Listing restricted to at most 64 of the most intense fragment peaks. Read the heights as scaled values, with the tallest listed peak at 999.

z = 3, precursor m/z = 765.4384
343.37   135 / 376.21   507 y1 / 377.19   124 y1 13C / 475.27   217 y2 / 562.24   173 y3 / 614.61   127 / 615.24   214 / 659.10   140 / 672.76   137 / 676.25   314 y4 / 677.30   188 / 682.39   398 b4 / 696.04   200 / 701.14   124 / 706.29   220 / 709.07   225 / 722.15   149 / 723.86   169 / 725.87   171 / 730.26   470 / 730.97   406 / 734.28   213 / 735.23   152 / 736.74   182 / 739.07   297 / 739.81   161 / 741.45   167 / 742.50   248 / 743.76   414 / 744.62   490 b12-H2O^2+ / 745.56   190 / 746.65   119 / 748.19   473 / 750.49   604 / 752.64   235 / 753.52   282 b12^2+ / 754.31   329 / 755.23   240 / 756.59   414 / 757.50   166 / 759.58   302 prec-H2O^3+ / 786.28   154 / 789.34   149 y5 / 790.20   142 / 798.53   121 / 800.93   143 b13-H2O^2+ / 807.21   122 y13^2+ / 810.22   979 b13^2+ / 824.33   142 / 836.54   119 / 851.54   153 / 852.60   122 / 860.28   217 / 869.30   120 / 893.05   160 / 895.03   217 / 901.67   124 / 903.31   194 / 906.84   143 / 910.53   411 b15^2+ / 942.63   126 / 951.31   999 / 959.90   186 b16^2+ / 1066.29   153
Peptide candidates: {"[TMT6plex]-IPLEPATDPDINLNSVK[TMT6plex]": "99%"}
Theoretical neutral mass: 2293.2935 Da
Intensity explained: 30%
Bonds covered: 6 of 16
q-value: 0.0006
Neutral mass: 2293.293 Da
Residues whose order the peaks leave open: I1-E4, P5-N12

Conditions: Organism: Mus musculus. Lysates acetone precipitated, reduced, alkylated, trypsin digested, TMT labelled and mixed, high pH reversed-phase fractionated into 24 concatenated fractions; nanoLC C18 on Orbitrap Fusion Lumos in SPS-MS3 mode. The peptides come from proteins digested with trypsin. Ion dissociation was performed by CID. Fragment tolerance: 0.5 m/z.